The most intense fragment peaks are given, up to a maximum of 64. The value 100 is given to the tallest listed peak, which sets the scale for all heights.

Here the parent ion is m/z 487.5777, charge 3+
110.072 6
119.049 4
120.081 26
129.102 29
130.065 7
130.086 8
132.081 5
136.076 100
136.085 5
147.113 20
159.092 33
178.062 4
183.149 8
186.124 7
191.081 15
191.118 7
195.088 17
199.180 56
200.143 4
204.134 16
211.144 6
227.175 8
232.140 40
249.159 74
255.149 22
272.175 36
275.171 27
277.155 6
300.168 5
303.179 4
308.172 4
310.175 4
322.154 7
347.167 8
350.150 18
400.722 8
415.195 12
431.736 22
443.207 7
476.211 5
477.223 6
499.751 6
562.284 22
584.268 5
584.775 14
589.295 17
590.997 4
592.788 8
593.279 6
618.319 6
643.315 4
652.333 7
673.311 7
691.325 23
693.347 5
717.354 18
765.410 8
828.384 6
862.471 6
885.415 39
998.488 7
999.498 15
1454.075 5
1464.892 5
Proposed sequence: IYWLGHEGTEAGK
Reliability: 99%
Elemental formula: C67H97N17O20
Calculated mass: 1459.7096 Da
Precursor error: +1.2 ppm
Cleavages seen: 9 of 12
Source protein: E3 ubiquitin-protein ligase TRIM31 (TRIM31, Q9BZY9)
Protein positions: 203-215
What each peak is: H immonium (110.07); y1-H2O (129.10); y1-NH3 (130.09); Y immonium (136.08); y1 (147.11); W immonium (159.09); y2-H2O (186.12); int GH (195.09); y2 (204.13); a2 (249.16); int WL-CO (272.18); y3 (275.17); b2 (277.16); int WL (300.17); int LGH (308.17); int YW-CO (322.15); int YW (350.15); y9^2 (443.21); y10^2 (499.75); y6 (562.28); b10-H2O^2 (584.78); y11^2 (592.79); y7-H2O (673.31); y7 (691.33); y8 (828.38); y9 (885.42); y10 (998.49)

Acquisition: Sample species: Homo sapiens. The peptides come from proteins digested with trypsin. Fragmented by HCD.